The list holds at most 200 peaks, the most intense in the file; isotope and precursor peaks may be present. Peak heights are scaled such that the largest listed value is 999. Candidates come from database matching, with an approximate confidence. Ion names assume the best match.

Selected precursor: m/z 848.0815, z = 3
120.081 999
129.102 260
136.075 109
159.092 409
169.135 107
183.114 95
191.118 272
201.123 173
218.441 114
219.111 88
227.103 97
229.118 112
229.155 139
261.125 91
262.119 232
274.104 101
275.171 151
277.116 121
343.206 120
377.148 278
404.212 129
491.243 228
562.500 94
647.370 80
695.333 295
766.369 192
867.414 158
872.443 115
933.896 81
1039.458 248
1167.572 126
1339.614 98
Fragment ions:
| m/z | ion |
|---|---|
| 120.081 | Imm-F |
| 159.092 | Imm-W |
| 695.333 | y7 |
| 191.118 | a2 |
| 129.102 | y1-H2O |
| 1039.458 | y11 |
| 491.243 | y5 |
| 766.369 | y8 |
| 201.123 | y2-NH3 |
| 867.414 | y9 |
| 275.171 | y3 |
| 404.212 | y4 |
| 274.104 | int GDT |
| 261.125 | int M(ox)I |
| 219.111 | b2 |
Peptide call: FAPDTKVM(ox)IAIGGWGDTAGFSEGAK (90%)
Theoretical neutral mass: 2541.2210 Da | Precursor mass error: +0.7 ppm | Cleavages seen: 8 of 24 | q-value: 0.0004 | Observed mass: 2541.223 Da | Residues the ladder does not order: F1-A2, P3-W14, G15-D16, G19-F20, G23-K25

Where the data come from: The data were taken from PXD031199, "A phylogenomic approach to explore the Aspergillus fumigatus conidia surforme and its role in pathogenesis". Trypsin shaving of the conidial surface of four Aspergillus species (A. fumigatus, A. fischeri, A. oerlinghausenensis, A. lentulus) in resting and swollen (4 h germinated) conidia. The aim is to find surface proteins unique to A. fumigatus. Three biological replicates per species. Conditions of this sample: material: conidial surface peptides (trypsin shaving); medium: potato dextrose agar. Protease used: trypsin. The mass spectrometer used for acquisition was Q Exactive HF.